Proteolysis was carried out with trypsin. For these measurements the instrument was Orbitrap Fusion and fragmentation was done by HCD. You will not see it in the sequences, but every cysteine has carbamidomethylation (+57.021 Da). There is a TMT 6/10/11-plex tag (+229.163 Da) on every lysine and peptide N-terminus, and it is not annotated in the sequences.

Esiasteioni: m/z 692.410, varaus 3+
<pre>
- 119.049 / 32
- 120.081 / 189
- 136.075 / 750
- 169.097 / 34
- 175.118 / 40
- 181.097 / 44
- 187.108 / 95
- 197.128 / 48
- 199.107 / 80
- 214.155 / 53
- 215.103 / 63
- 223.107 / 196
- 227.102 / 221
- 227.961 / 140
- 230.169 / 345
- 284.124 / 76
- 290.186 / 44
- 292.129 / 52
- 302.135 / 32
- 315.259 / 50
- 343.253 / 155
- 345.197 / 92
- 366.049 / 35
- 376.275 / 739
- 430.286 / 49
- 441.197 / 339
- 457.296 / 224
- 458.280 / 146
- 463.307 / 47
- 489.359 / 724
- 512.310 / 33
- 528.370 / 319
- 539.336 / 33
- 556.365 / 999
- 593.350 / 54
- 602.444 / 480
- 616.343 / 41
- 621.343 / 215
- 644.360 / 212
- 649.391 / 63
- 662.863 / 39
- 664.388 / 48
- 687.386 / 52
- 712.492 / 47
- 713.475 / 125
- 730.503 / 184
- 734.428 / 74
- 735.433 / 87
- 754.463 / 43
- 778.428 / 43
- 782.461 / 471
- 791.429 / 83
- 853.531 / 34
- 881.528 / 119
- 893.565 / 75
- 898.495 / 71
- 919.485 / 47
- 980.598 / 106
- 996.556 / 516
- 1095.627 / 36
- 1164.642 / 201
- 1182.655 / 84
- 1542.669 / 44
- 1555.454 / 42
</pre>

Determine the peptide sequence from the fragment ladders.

With m/z 692.410 and charge 3+, the precursor has a neutral mass of 2074.208 Da.

The y ladder begins at 19.018 (water plus a proton) and is read from the C-terminus:
y1 376.275: +357.257 = K(+229.16)
y2 489.359: +113.084 = L/I
y3 602.444: +113.085 = L/I
y4 730.503: +128.059 = Q
y5 893.565: +163.062 = Y
y6 980.598: +87.033 = S
Subtract the last y ion from the whole peptide (MH+): 1094.62 = an unassigned stretch

b series from the N-terminal end, starting value H+ (1.007):
b1 343.253: +342.246 = L/I with the terminal +229.16
b ion 457.296: +114.043 = maybe N, or G + G
b ion 556.365: +99.069 = V
b ion 782.461: +226.096 = tentatively E + P, order unknown
b ion 881.528: +99.067 = V
b ion 996.556: +115.028 = D
b ion 1095.627: +99.071 = V
b ion 1182.655: +87.028 = S

These singly charged ions give only part of the sequence: L<gap 114.043>V<gap 226.096>VDVSYQLLK. Leu and Ile weigh the same, so both are written L.

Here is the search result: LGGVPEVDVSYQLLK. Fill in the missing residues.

The gap of 114.043 is GG, calculated 114.043.
The gap of 226.096 is PE, calculated 226.095.
The peptide's calculated mass is 2074.208 Da.

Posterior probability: 99%
Fragment matches: {"376.275": "y_1", "489.359": "y_2", "602.444": "y_3", "730.503": "y_4", "893.565": "y_5", "980.598": "y_6", "343.253": "b_1", "457.296": "b_3", "556.365": "b_4", "782.461": "b_6", "881.528": "b_7", "996.556": "b_8", "1095.627": "b_9", "1182.655": "b_10", "712.492": "y_4-H2O", "713.475": "y_4-NH3", "1164.642": "b_10-H2O", "315.259": "a_1", "528.370": "a_4", "754.463": "a_6", "853.531": "a_7", "169.097": "int VS-H2O", "187.108": "int VS", "197.128": "int VP", "199.107": "int PE-CO", "215.103": "int VD", "227.102": "int PE", "284.124": "int DVS-H2O", "292.129": "int YQ", "302.135": "int DVS", "441.197": "int PEVD", "136.075": "immonium Y", "230.169": "cleaved tag"}